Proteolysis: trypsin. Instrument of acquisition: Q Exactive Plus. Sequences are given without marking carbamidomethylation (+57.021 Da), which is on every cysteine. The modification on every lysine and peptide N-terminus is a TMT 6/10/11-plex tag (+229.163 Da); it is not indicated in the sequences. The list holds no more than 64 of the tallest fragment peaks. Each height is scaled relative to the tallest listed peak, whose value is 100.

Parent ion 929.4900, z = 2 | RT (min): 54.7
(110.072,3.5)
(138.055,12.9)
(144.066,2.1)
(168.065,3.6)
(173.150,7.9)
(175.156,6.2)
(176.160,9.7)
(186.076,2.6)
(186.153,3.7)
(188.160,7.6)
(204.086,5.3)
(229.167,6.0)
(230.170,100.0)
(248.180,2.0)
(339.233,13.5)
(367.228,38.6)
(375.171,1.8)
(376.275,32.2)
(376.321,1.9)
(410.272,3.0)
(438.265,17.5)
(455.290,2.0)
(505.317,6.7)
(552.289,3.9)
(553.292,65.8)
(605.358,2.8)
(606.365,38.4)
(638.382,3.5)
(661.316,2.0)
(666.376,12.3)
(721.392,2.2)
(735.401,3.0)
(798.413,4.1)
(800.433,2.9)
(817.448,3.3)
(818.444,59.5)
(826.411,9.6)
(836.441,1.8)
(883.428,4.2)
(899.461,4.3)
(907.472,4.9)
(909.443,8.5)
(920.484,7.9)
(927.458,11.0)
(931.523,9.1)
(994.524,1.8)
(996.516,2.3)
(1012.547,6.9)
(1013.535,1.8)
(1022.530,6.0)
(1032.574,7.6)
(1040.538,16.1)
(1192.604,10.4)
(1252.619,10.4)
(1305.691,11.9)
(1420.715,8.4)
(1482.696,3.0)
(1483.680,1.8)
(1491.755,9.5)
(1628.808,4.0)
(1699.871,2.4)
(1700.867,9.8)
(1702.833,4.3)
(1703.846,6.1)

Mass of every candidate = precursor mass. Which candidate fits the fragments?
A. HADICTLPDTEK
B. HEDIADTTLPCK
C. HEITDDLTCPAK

HADICTLPDTEK, listed as A.

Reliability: very strong, 99%
Annotation: 376.275: y1; 505.317: y2; 606.365: y3; 721.392: y4; 818.444: y5; 931.523: y6; 1032.574: y7; 1192.604: y8; 1305.691: y9; 1420.715: y10; 1491.755: y11; 367.228: b1; 438.265: b2; 553.292: b3; 666.376: b4; 826.411: b5; 927.458: b6; 1040.538: b7; 1252.619: b9; 1482.696: b11; 800.433: y5-H2O; 909.443: b6-H2O; 1022.530: b7-H2O; 339.233: a1; 410.272: a2; 638.382: a4; 798.413: a5; 899.461: a6; 1012.547: a7; 920.484: parent-H2O^2; 375.171: internal ICT; 110.072: imm H; 230.170: intact tag